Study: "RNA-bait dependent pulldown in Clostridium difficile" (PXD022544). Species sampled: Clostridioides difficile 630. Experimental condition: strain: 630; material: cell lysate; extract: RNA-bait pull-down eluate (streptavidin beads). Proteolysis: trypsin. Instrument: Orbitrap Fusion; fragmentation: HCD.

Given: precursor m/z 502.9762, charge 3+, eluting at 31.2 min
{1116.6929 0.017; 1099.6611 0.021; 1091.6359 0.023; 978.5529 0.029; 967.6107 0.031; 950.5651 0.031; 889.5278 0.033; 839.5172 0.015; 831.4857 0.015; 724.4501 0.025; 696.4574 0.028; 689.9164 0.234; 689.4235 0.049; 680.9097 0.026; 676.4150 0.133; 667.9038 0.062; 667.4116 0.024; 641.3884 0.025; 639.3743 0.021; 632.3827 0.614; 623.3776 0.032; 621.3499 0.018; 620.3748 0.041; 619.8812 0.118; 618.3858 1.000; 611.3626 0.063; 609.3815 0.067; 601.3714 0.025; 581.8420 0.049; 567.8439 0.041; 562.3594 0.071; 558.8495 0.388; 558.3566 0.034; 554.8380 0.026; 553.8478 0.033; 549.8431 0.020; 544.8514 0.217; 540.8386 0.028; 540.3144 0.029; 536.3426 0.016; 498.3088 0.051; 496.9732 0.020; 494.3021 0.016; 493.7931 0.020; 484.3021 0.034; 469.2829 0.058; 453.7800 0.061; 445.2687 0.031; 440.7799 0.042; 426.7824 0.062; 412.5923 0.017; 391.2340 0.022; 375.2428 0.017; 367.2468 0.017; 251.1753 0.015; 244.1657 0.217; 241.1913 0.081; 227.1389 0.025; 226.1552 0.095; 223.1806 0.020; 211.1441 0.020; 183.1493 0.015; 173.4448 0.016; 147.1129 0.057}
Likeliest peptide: [Acetyl]-LIDRPIRPLFPK
Confidence: 80%
Also possible: another sequence or form, 20%
Precursor neutral mass: 1505.907 Da
Interpreted peaks: {"y1": 147.1129, "internal PI-CO": 183.1493, "internal PI": 211.1441, "y2-H2O": 226.1552, "y2-NH3": 227.1389, "a2": 241.1913, "y2": 244.1657, "b2-H2O": 251.1753, "internal RPI": 367.2468, "y9+++": 375.2428, "y3": 391.2340, "b7-NH3++": 445.2687, "b7++": 453.7800, "b8-NH3++": 493.7931, "p-H2O+++": 496.9732, "b4": 540.3144, "b9-H2O++": 549.8431, "y9-NH3++": 553.8478, "b9++": 558.8495, "y9++": 562.3594, "y5": 601.3714, "y10-NH3++": 611.3626, "b10-H2O++": 623.3776, "b10++": 632.3827, "y11-H2O++": 667.4116, "y11-NH3++": 667.9038, "y11++": 676.4150, "b11++": 680.9097, "internal PIRPLF": 724.4501, "b7-NH3": 889.5278, "y8": 967.6107, "b9-NH3": 1099.6611, "b9": 1116.6929}